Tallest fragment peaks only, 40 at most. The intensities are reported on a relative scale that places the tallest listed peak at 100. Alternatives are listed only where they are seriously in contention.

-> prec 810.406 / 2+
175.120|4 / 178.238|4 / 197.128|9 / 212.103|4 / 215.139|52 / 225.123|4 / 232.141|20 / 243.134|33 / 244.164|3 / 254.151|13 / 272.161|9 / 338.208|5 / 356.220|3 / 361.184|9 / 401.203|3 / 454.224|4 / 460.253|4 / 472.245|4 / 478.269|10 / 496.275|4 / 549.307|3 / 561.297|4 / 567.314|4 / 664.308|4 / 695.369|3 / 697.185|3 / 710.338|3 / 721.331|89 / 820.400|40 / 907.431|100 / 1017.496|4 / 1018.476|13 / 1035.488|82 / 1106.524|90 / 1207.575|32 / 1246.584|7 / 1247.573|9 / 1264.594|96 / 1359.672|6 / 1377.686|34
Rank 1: EILGTAQSVGCTVEGR [very strong, 99%]
PTMs: none; Elemental formula: C66H114N20O25S; Calculated mass: 1618.7985 Da; Measured neutral mass: 1618.797 Da
Fragment assignments: 175.120 is y1; 215.139 is a2; 225.123 is b2-H2O; 232.141 is y2; 243.134 is b2; 254.151 is internal-LGT-H2O; 272.161 is internal-LGT; 338.208 is b3-H2O; 356.220 is b3; 361.184 is y3; 454.224 is y9++; 460.253 is y4; 496.275 is b5-H2O; 561.297 is y5; 567.314 is b6-H2O; 664.308 is y6; 695.369 is b7-H2O; 721.331 is y7; 820.400 is y8; 907.431 is y9; 1018.476 is y10-NH3; 1035.488 is y10; 1106.524 is y11; 1207.575 is y12; 1246.584 is y13-H2O; 1247.573 is y13-NH3; 1264.594 is y13; 1359.672 is y14-H2O; 1377.686 is y14

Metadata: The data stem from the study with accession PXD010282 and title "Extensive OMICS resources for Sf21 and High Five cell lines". Species in the dataset: Spodoptera frugiperda and Trichoplusia ni. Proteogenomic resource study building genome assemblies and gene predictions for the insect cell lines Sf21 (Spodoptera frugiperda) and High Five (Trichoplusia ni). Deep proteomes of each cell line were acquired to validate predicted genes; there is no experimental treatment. The sample: strain: High Five; material: cells; extract: tryptic peptides, high pH reversed-phase prefractionated; method: MaxQuant Andromeda peak list, HCD FTMS. Enzyme: trypsin. Where isotope peaks gave a fragment's charge, it was converted to its singly charged m/z.